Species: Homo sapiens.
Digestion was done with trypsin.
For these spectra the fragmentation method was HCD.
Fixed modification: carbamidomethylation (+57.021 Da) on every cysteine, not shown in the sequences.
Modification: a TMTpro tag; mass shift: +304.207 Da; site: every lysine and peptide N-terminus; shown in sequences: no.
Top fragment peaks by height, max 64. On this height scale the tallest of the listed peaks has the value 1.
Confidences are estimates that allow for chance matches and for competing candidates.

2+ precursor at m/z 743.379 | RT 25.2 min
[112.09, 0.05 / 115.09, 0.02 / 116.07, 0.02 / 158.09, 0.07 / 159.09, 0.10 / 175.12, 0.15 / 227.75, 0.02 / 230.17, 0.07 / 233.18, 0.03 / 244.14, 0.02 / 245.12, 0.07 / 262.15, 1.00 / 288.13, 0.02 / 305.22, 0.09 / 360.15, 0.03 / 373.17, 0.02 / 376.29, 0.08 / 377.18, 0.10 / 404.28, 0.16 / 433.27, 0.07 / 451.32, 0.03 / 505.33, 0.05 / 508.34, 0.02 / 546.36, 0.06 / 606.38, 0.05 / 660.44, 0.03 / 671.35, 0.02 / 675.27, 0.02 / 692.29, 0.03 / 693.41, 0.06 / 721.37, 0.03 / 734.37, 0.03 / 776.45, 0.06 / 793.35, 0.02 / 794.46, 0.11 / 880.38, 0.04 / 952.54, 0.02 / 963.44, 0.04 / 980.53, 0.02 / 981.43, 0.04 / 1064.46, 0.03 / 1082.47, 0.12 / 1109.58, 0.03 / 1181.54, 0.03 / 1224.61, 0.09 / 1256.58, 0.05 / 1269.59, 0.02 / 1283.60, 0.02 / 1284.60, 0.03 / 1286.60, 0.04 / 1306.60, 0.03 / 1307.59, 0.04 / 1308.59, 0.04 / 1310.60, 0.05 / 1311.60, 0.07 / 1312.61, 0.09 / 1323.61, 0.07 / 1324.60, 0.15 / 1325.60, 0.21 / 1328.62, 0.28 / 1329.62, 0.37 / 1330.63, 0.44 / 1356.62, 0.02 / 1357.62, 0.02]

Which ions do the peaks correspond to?
175.12,y1
262.15,y2
377.18,y3
692.29,y5
793.35,y6
880.38,y7
981.43,y8
1082.47,y9
404.28,b1
505.33,b2
606.38,b3
693.41,b4
794.46,b5
980.53,b6
1109.58,b7
1224.61,b8
158.09,y1-NH3
244.14,y2-H2O
245.12,y2-NH3
360.15,y3-NH3
675.27,y5-NH3
1064.46,y9-H2O
776.45,b5-H2O
376.29,a1
952.54,a6
734.37,precursor-H2O^2
288.13,internal-TW
112.09,R-NH3 immonium
159.09,W immonium
305.22,intact tag

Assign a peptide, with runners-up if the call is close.
1. VTTSTWEDSR (99%)

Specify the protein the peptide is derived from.
Zinc finger protein 106 (ZNF106, Q9H2Y7), residues 1396 to 1405.

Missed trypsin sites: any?
The peptide contains none.

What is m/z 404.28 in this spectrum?
The peak at m/z 404.28 is the ion b1, which here means the first residue (V), charge 1+.